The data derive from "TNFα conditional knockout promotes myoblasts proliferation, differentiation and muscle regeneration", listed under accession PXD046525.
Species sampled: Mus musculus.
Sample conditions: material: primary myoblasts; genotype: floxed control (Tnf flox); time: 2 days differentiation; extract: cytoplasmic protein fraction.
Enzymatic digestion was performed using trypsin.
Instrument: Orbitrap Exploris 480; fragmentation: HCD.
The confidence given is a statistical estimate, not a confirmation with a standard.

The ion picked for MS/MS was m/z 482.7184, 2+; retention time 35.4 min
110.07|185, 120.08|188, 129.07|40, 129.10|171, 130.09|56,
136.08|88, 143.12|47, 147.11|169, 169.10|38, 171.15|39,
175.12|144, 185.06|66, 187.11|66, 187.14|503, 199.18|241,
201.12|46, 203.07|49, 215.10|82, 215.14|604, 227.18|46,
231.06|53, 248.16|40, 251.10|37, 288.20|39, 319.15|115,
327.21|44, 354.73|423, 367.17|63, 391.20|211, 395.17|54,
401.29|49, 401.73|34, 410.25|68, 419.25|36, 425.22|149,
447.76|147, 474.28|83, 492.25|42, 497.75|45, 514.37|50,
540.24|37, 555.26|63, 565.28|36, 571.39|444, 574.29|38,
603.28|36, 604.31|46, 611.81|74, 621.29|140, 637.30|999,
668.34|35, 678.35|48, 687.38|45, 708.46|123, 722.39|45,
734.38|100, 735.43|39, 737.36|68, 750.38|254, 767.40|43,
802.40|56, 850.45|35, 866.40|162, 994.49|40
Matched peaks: 129.10 is y1-H2O; 130.09 is y1-NH3; 147.11 is y1; 203.07 is a2; 231.06 is b2; 492.25 is y4; 603.28 is y5-H2O; 621.29 is y5; 734.38 is y6
Proposed peptide: DDIEN[Deamidated]MVK (likely)
Measured neutral mass: 963.422 Da